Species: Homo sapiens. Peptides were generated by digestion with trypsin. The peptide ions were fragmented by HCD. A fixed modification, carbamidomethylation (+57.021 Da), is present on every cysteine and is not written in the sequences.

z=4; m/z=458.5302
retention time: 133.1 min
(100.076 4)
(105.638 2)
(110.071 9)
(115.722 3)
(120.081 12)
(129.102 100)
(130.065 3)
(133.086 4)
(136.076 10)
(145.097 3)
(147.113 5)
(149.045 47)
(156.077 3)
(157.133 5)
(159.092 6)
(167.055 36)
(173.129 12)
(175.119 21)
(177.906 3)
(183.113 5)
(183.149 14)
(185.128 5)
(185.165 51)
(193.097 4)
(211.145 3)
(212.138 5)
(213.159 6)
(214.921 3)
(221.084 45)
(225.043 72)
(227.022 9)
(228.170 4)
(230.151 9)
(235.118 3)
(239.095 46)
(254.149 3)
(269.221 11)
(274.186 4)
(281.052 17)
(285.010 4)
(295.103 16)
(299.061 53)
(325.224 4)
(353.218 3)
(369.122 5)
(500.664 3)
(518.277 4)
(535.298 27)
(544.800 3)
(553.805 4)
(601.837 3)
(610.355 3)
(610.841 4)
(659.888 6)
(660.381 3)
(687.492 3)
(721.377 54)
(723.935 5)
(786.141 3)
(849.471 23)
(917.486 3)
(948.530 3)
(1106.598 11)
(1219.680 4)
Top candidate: VLATKVLGTVKWFNVR [tentative, 50%] / VIATKVLGTVKWFNVR [tentative, 50%]
Marked peaks (top candidate):
(100.076 4) n/a
(105.638 2) n/a
(110.071 9) n/a
(115.722 3) n/a
(120.081 12) imm(F)
(129.102 100) n/a
(130.065 3) n/a
(133.086 4) n/a
(136.076 10) n/a
(145.097 3) n/a
(147.113 5) n/a
(149.045 47) n/a
(156.077 3) n/a
(157.133 5) n/a
(159.092 6) imm(W)
(167.055 36) n/a
(173.129 12) n/a
(175.119 21) y1
(177.906 3) n/a
(183.113 5) n/a
(183.149 14) n/a
(185.128 5) n/a
(185.165 51) a2
(193.097 4) n/a
(211.145 3) n/a
(212.138 5) n/a
(213.159 6) b2
(214.921 3) n/a
(221.084 45) n/a
(225.043 72) n/a
(227.022 9) n/a
(228.170 4) n/a
(230.151 9) n/a
(235.118 3) n/a
(239.095 46) n/a
(254.149 3) n/a
(269.221 11) n/a
(274.186 4) y2
(281.052 17) n/a
(285.010 4) n/a
(295.103 16) n/a
(299.061 53) n/a
(325.224 4) n/a
(353.218 3) n/a
(369.122 5) n/a
(500.664 3) n/a
(518.277 4) y4-NH3
(535.298 27) y4
(544.800 3) y9-H2O++
(553.805 4) y9++
(601.837 3) y10-NH3++
(610.355 3) y10++
(610.841 4) n/a
(659.888 6) y11++
(660.381 3) n/a
(687.492 3) n/a
(721.377 54) y5
(723.935 5) y12++
(786.141 3) n/a
(849.471 23) y6
(917.486 3) n/a
(948.530 3) y7
(1106.598 11) y9
(1219.680 4) y10